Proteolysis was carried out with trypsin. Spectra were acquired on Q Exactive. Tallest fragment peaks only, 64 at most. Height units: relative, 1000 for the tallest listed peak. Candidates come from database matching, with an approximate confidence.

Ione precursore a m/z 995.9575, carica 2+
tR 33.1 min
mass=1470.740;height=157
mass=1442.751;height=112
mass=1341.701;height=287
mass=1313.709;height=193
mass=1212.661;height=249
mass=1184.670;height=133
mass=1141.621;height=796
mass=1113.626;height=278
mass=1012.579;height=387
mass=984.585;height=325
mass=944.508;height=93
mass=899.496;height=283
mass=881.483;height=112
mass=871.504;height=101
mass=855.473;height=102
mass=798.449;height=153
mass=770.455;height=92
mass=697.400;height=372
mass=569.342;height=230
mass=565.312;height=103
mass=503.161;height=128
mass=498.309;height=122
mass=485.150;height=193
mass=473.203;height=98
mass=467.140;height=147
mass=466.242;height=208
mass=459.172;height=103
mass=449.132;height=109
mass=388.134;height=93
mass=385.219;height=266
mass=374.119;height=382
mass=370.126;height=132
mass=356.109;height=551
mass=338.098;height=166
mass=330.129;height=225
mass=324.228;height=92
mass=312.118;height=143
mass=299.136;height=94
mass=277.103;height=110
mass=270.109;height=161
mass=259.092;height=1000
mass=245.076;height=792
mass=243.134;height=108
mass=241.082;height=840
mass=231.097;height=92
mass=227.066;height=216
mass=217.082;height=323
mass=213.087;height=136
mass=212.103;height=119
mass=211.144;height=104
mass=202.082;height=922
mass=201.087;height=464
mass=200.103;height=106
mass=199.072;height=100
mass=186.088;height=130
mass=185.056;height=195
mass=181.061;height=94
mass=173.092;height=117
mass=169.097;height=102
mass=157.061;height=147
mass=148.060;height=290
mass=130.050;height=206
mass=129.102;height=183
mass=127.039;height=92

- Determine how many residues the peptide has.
  A total of 17 residues.

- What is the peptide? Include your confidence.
  LDRIAQTTLEAEEEDEE
Chance of being right: 99%

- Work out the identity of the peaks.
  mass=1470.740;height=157 b13
mass=1442.751;height=112 a13
mass=1341.701;height=287 b12
mass=1313.709;height=193 a12
mass=1212.661;height=249 b11
mass=1184.670;height=133 a11
mass=1141.621;height=796 b10
mass=1113.626;height=278 a10
mass=1012.579;height=387 b9
mass=984.585;height=325 a9
mass=944.508;height=93 none
mass=899.496;height=283 b8
mass=881.483;height=112 b8-H2O
mass=871.504;height=101 a8
mass=855.473;height=102 none
mass=798.449;height=153 b7
mass=770.455;height=92 a7
mass=697.400;height=372 b6
mass=569.342;height=230 b5
mass=565.312;height=103 none
mass=503.161;height=128 y4-H2O
mass=498.309;height=122 b4
mass=485.150;height=193 none
mass=473.203;height=98 none
mass=467.140;height=147 none
mass=466.242;height=208 none
mass=459.172;height=103 int. EAEE
mass=449.132;height=109 none
mass=388.134;height=93 int. EEE
mass=385.219;height=266 b3
mass=374.119;height=382 y3-H2O
mass=370.126;height=132 int. EEE-H2O
mass=356.109;height=551 none
mass=338.098;height=166 none
mass=330.129;height=225 int. EAE
mass=324.228;height=92 none
mass=312.118;height=143 int. EAE-H2O
mass=299.136;height=94 none
mass=277.103;height=110 y2
mass=270.109;height=161 none
mass=259.092;height=1000 y2-H2O
mass=245.076;height=792 none
mass=243.134;height=108 none
mass=241.082;height=840 none
mass=231.097;height=92 none
mass=227.066;height=216 none
mass=217.082;height=323 none
mass=213.087;height=136 none
mass=212.103;height=119 none
mass=211.144;height=104 none
mass=202.082;height=922 none
mass=201.087;height=464 none
mass=200.103;height=106 none
mass=199.072;height=100 none
mass=186.088;height=130 none
mass=185.056;height=195 none
mass=181.061;height=94 none
mass=173.092;height=117 none
mass=169.097;height=102 none
mass=157.061;height=147 none
mass=148.060;height=290 y1
mass=130.050;height=206 y1-H2O
mass=129.102;height=183 none
mass=127.039;height=92 none

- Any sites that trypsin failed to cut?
  Cleavage did not occur after R3; the total is 1.

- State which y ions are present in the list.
  y1 and y2.

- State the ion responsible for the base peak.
  At m/z 259.092: y2-H2O, corresponding to the last 2 residues (EE), charge 1+ after loss of water.

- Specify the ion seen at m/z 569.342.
  For m/z 569.342, the assignment is b5: the first 5 residues (LDRIA), charge 1+.